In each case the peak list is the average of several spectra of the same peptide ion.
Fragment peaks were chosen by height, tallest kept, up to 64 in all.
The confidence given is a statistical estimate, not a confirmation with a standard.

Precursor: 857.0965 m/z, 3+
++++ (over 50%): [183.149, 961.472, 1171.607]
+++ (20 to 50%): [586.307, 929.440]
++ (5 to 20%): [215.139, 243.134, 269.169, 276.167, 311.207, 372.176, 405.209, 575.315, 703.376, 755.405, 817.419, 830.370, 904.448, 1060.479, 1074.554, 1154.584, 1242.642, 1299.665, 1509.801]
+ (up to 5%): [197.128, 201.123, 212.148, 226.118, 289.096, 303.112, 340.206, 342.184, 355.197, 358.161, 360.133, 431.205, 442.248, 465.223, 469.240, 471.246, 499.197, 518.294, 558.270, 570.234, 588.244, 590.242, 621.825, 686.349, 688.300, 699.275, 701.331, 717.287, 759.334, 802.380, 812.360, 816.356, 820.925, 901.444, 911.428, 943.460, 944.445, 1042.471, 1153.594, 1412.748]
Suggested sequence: LEEVGC(cam)AAVMPLGAPIGSNQGLETR
Conf.: confident, 99%
Mods: carbamidomethylation on C6
Formula: C108H181N31O37S2
Calculated monoisotopic mass: 2568.2676 Da
Intensity explained: 81%
Cleavages seen: 21 of 24
Source protein: Thiazole synthase (thiG, P30139)
Matched peaks:
  276.167 y(2)+
  405.209 y(3)+
  518.294 y(4)+
  575.315 y(5)+
  703.376 y(6)+
  817.419 y(7)+
  904.448 y(8)+
  961.472 y(9)+
  1074.554 y(10)+
  1171.607 y(11)+
  586.307 y(11)++
  1242.642 y(12)+
  621.825 y(12)++
  1299.665 y(13)+
  1412.748 y(14)+
  1509.801 y(15)+
  755.405 y(15)++
  820.925 y(16)++
  243.134 b(2)+
  372.176 b(3)+
  471.246 b(4)+
  688.300 b(6)+
  759.334 b(7)+
  830.370 b(8)+
  929.440 b(9)+
  1060.479 b(10)+
  686.349 y(6)-NH3+
  943.460 y(9)-H2O+
  944.445 y(9)-NH3+
  1153.594 y(11)-H2O+
  1154.584 y(11)-NH3+
  812.360 b(8)-H2O+
  911.428 b(9)-H2O+
  1042.471 b(10)-H2O+
  215.139 a(2)+
  802.380 a(8)+
  901.444 a(9)+
  226.118 internal-GAP
  289.096 internal-GC(cam)A
  303.112 internal-C(cam)AA
  342.184 internal-MPL
  355.197 internal-PIGS
  358.161 internal-EEV
  360.133 internal-GC(cam)AA
  469.240 internal-PIGSN

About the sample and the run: The material is from Escherichia coli. Fragment ions were generated by HCD.